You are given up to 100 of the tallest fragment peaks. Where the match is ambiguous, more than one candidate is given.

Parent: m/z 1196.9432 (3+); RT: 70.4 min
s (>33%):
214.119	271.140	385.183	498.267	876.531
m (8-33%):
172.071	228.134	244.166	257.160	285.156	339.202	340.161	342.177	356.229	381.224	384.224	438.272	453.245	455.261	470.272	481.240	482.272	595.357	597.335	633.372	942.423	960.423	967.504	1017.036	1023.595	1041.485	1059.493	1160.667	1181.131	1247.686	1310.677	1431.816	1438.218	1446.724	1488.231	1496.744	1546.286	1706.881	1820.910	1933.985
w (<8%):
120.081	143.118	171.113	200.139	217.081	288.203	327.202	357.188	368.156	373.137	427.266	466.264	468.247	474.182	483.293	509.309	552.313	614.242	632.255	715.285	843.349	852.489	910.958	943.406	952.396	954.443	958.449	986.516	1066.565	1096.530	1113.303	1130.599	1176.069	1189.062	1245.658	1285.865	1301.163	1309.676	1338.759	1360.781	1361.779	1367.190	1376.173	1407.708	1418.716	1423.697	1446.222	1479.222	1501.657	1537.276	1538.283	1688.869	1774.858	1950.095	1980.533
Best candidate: [+43.0058]-AVGNIVTGTDEQTQVVLNC[+57.0215]DALSHFPALLTHPK 99%
Mods: carbamylation on the N-terminus and carbamidomethylation on C19 | Chemical formula: C156H250N44O51S | Theoretical neutral mass: 3587.8042 Da | Precursor error: +1.0 ppm | Bonds covered: 25 of 32 | Protein: Importin subunit alpha-3 (KPNA4, O00629) | Species: Homo sapiens | Observed mass: 3587.808 Da | Order taken from the database: A1-V2, G8-T9, E11-Q12, C19-D20, P26-L28, P32-K33
Identified fragments: immonium F = 120.081; internal-GN = 172.071; internal-NI-CO = 200.139; b2 = 214.119; internal-TD = 217.081; internal-NI = 228.134; y2 = 244.166; b3 = 271.140; internal-GNI = 285.156; internal-NIV = 327.202; a4 = 357.188; b4-NH3 = 368.156; internal-DEQ = 373.137; y3 = 381.224; internal-VGNI = 384.224; b4 = 385.183; a5 = 470.272; internal-TDEQ = 474.182; b5-NH3 = 481.240; y4 = 482.272; b5 = 498.267; y5 = 595.357; b6 = 597.335; internal-PALLTH = 633.372; y8 = 876.531; y16++ = 910.958; b10-NH3 = 954.443; y17++ = 967.504; y18++ = 1017.036; y9 = 1023.595; y19++ = 1066.565; y20++ = 1130.599; y10 = 1160.667; y21++ = 1181.131; y11 = 1247.686; y23-NH3++ = 1301.163; y23++ = 1309.676; y12 = 1360.781; y12 M+1 = 1361.779; y24++ = 1367.190; y13 = 1431.816; y26++ = 1446.222; y26++ M+1 = 1446.724; y27-NH3++ = 1488.231; y27++ = 1496.744; y28-H2O++ = 1537.276; y28++ = 1546.286; y15-H2O = 1688.869; y15 = 1706.881; y16 = 1820.910; y17 = 1933.985

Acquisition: Sample origin: Homo sapiens. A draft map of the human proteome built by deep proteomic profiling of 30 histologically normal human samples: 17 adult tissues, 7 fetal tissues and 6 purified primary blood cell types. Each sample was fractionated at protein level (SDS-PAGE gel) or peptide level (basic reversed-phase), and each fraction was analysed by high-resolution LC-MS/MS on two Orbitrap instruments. Sample conditions: clinical group: histologically normal; time: adult; material: CD4+ T cells; extract: basic reversed-phase peptide fractionation; method: basic reversed-phase fractionation, LTQ Orbitrap Elite; fraction: 01. Peptides were generated by digestion with trypsin. MS2 fragmentation method: HCD.